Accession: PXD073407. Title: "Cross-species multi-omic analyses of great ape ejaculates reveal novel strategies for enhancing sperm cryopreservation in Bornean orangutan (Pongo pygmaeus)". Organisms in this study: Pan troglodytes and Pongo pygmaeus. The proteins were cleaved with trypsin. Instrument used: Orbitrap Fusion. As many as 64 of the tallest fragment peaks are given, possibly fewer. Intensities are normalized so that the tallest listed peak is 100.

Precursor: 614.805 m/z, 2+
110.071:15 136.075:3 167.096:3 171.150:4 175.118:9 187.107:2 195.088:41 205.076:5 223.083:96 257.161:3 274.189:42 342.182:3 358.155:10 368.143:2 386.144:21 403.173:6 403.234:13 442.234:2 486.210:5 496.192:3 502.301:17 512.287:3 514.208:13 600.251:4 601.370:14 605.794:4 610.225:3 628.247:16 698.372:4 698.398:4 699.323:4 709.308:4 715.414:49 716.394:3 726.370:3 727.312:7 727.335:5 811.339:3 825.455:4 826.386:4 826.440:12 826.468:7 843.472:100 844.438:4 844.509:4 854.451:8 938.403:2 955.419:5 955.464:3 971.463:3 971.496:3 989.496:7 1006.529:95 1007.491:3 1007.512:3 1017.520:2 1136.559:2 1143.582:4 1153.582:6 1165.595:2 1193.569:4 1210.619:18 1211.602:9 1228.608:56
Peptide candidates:
* [Formyl]-GHYQNVVEVR [very likely, 90%]
PTMs: formylation on the N-terminus
Chemical formula: C53H81N17O17
Monoisotopic mass: 1227.5996 Da
Intensity explained: 84%
Bonds covered: 9 of 9
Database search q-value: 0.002
Residues whose order the peaks leave open: none
Fragment annotation:
110.071 15 imm. H
136.075 3 imm. Y
167.096 3 ?
171.150 4 ?
175.118 9 y(1)+
187.107 2 ?
195.088 41 a(2)+
205.076 5 ?
223.083 96 b(2)+
257.161 3 y(2)-NH3+
274.189 42 y(2)+
342.182 3 ?
358.155 10 a(3)+
368.143 2 ?
386.144 21 b(3)+
403.173 6 ?
403.234 13 y(3)+
442.234 2 ?
486.210 5 a(4)+
496.192 3 b(4)-H2O+
502.301 17 y(4)+
512.287 3 ?
514.208 13 b(4)+
600.251 4 a(5)+
601.370 14 y(5)+
605.794 4 precursor-H2O++
610.225 3 b(5)-H2O+
628.247 16 b(5)+
698.372 4 y(6)-NH3+
698.398 4 ?
699.323 4 a(6)+
709.308 4 b(6)-H2O+
715.414 49 y(6)+
716.394 3 ?
726.370 3 ?
727.312 7 b(6)+
727.335 5 ?
811.339 3 ?
825.455 4 y(7)-H2O+
826.386 4 b(7)+
826.440 12 y(7)-NH3+
826.468 7 ?
843.472 100 y(7)+
844.438 4 ?
844.509 4 ?
854.451 8 ?
938.403 2 b(8)-NH3+
955.419 5 b(8)+
955.464 3 ?
971.463 3 ?
971.496 3 ?
989.496 7 y(8)-NH3+
1006.529 95 y(8)+
1007.491 3 ?
1007.512 3 ?
1017.520 2 ?
1136.559 2 ?
1143.582 4 y(9)+
1153.582 6 ?
1165.595 2 ?
1193.569 4 ?
1210.619 18 ?
1211.602 9 ?
1228.608 56 precursor+